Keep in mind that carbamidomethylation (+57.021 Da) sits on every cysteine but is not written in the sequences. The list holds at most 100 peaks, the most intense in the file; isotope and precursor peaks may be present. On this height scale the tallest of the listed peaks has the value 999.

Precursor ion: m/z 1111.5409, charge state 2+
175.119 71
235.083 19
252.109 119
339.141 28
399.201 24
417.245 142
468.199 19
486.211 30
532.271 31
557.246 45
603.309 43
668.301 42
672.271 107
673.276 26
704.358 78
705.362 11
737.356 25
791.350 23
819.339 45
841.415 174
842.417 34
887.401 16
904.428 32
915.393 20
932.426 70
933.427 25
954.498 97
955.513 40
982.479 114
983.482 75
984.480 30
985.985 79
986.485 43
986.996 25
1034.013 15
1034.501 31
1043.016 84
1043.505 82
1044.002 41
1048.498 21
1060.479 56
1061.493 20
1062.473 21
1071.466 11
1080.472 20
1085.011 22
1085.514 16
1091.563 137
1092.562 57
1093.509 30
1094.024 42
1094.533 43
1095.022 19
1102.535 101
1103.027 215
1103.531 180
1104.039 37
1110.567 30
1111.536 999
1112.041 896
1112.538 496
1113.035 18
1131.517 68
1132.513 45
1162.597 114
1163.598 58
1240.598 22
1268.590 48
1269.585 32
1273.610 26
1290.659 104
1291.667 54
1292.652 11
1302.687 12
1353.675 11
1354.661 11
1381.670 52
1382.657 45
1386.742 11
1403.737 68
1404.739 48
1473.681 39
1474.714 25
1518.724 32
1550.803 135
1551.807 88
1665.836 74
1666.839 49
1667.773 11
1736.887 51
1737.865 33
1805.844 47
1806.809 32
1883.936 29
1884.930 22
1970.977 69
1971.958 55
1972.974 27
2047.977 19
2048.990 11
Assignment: HNSFADFLQAHLHTADLER - secure, 99%
Elemental formula: C98H144N30O30 | Monoisotopic mass: 2221.0665 Da | Precursor mass error: +0.4 ppm | Bonds covered: 17 of 18 | Source protein: E3 ubiquitin-protein ligase RNF213 (RNF213, Q63HN8) | Protein positions: 3293-3311 | Protein's organism: Homo sapiens | Precursor neutral mass: 2221.067 Da | Stretches of unproven order: L17-E18
Labelled peaks:
m/z 175.119: y1
m/z 235.083: b2-NH3
m/z 252.109: b2
m/z 339.141: b3
m/z 417.245: y3
m/z 468.199: b4-H2O
m/z 486.211: b4
m/z 532.271: y4
m/z 557.246: b5
m/z 603.309: y5
m/z 672.271: b6
m/z 673.276: b6 iso1
m/z 704.358: y6
m/z 705.362: y6 iso1
m/z 791.350: a7
m/z 819.339: b7
m/z 841.415: y7
m/z 842.417: y7 iso1
m/z 904.428: a8
m/z 915.393: b8-NH3
m/z 932.426: b8
m/z 933.427: b8 iso1
m/z 954.498: y8
m/z 985.985: y17++
m/z 986.485: y17++ iso1
m/z 986.996: y17++ iso2
m/z 1034.013: y18-H2O++
m/z 1034.501: y18-NH3++
m/z 1043.016: y18++
m/z 1060.479: b9
m/z 1091.563: y9
m/z 1092.562: y9 iso1
m/z 1102.535: parent-H2O++
m/z 1103.027: parent-NH3++
m/z 1103.531: a10
m/z 1111.536: parent++
m/z 1112.041: parent++ iso1
m/z 1112.538: parent++ iso2
m/z 1113.035: parent++ iso3
m/z 1131.517: b10
m/z 1132.513: b10 iso1
m/z 1162.597: y10
m/z 1163.598: y10 iso1
m/z 1268.590: b11
m/z 1269.585: b11 iso1
m/z 1273.610: y11-NH3
m/z 1290.659: y11
m/z 1291.667: y11 iso1
m/z 1353.675: a12
m/z 1381.670: b12
m/z 1403.737: y12
m/z 1404.739: y12 iso1
m/z 1518.724: b13
m/z 1550.803: y13
m/z 1551.807: y13 iso1
m/z 1665.836: y14
m/z 1666.839: y14 iso1
m/z 1736.887: y15
m/z 1805.844: b16
m/z 1883.936: y16
m/z 1884.930: y16 iso1
m/z 1970.977: y17
m/z 2047.977: b18
m/z 2048.990: b18 iso1

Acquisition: Sample from Homo sapiens. Sample details: run type: fraction series; strain: MHCC97H; material: cells; health: hepatocellular carcinoma; method: Q Exactive, data-dependent LC-MS/MS; fraction: fraction 14. Frag. method: HCD.